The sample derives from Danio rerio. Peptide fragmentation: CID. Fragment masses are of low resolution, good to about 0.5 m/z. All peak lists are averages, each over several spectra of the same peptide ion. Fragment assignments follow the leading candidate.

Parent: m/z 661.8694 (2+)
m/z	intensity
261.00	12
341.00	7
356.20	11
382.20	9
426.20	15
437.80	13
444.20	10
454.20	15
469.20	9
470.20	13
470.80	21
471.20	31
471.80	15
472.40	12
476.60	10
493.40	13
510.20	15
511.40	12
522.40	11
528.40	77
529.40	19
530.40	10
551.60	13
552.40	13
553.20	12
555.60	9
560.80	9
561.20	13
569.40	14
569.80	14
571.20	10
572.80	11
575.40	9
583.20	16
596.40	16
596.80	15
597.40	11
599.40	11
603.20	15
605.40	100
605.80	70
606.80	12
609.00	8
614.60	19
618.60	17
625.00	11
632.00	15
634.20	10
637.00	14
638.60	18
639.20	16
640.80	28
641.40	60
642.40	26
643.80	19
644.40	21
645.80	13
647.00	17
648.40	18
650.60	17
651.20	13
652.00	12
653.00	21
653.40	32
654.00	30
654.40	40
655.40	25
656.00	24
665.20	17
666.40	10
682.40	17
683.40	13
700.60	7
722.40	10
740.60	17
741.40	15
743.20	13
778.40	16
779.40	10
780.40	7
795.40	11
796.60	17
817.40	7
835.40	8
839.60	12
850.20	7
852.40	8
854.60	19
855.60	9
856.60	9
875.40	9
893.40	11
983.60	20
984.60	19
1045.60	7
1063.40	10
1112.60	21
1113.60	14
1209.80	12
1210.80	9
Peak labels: y2 +NK at 261.00 | y4 +PL at 471.20 | y5 +G at 528.40 | y6 +L at 641.40 | y7 +V at 740.60 | y8 +N at 854.60 | y9 +E at 983.60 | y10 +E at 1112.60 | y11 +P at 1209.80 | y11++ at 605.40 | b4 at 469.20 | b5 +N at 583.20 | b6 +V at 682.40 | b7 +L at 795.40 | b8 +G at 852.40 | b7-NH3 at 778.40 | b8-NH3 at 835.40 | b10-NH3 at 1045.60 | precursor-H2O++ at 653.00 | y5 13C at 529.40 | y6 13C at 642.40 | b7-NH3 13C at 779.40 | y8 13C at 855.60 | y10 13C at 1113.60 | y11 13C at 1210.80
ID: IPEENVLGPLNK
Assignment confidence: 99%
Runners-up: none found
Modified residues: none
Calculated monoisotopic mass: 1321.7242 Da
Bonds covered: 9 of 11
Order not shown by the fragments: P9-L10, N11-K12